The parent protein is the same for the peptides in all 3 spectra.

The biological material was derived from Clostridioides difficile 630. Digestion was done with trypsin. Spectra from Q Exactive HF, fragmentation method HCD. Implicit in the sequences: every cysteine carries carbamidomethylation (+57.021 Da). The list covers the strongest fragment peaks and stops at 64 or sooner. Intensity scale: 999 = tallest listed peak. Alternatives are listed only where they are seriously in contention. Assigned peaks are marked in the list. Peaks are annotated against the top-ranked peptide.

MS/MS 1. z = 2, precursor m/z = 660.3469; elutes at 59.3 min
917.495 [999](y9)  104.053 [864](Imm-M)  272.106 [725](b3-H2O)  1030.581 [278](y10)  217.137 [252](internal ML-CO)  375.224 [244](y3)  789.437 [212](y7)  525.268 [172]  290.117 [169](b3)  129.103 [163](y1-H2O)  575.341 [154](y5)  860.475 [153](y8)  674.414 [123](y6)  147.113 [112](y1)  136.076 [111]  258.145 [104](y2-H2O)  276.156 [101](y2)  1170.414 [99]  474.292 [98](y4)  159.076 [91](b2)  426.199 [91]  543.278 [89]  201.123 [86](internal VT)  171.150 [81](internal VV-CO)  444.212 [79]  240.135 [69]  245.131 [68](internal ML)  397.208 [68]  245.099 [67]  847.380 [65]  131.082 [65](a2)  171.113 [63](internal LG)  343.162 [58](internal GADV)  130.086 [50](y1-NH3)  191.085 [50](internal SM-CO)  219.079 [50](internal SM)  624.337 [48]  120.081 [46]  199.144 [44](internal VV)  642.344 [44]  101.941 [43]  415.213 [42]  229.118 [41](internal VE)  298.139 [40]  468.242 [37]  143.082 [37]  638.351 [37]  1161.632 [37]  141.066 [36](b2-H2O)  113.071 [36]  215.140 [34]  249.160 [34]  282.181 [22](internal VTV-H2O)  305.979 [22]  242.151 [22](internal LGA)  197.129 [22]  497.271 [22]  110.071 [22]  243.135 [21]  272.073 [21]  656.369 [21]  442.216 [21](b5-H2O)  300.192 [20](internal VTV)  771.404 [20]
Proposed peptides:
- ASMLGADVTVVEK (prob. 99%)

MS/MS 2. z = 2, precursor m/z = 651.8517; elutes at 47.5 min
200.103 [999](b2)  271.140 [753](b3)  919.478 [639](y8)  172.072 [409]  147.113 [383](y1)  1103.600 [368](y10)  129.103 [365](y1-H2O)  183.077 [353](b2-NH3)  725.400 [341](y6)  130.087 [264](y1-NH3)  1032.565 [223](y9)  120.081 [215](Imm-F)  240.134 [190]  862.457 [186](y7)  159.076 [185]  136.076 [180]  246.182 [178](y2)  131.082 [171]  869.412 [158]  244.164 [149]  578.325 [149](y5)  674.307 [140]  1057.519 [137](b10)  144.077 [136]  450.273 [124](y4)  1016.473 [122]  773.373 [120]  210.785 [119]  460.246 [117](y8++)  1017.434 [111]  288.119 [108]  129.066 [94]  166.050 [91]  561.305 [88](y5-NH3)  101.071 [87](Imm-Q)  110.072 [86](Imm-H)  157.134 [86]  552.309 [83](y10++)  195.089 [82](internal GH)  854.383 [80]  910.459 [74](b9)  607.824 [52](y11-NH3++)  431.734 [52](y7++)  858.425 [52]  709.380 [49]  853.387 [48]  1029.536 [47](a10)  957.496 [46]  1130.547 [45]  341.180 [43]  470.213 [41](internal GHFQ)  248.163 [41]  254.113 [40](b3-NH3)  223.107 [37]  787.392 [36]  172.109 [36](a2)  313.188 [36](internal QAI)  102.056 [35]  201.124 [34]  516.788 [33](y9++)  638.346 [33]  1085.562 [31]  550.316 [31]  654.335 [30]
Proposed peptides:
- AQAIGHFQGFVK (prob. 99%)

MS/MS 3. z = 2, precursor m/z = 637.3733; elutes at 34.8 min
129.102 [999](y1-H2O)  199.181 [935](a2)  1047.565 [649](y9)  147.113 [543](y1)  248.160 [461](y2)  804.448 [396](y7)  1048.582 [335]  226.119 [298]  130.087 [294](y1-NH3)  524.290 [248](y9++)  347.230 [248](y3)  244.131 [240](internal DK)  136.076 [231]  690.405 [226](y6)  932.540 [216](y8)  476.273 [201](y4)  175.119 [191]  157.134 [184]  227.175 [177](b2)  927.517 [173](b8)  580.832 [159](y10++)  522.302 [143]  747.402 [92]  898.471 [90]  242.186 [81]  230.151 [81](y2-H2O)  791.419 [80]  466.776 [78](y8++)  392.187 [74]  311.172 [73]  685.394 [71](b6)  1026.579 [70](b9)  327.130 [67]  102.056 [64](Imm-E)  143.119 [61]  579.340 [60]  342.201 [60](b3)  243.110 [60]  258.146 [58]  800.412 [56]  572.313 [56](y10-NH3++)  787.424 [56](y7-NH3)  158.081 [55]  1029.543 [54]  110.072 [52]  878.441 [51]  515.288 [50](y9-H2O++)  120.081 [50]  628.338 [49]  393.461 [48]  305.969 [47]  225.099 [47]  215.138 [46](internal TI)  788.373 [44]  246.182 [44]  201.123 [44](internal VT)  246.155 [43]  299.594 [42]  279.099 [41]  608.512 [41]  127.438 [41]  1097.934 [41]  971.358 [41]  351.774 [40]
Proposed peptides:
- LIDKNTIEVTK (prob. 99%)

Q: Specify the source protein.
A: Dihydrolipoyl dehydrogenase (CD630_07230, Q189R5).

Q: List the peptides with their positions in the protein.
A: ASMLGADVTVVEK (19-31), LIDKNTIEVTK (113-123), AQAIGHFQGFVK (378-389).

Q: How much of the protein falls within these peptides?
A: The peptides cover 36 of the 461 residues, i.e. 8%.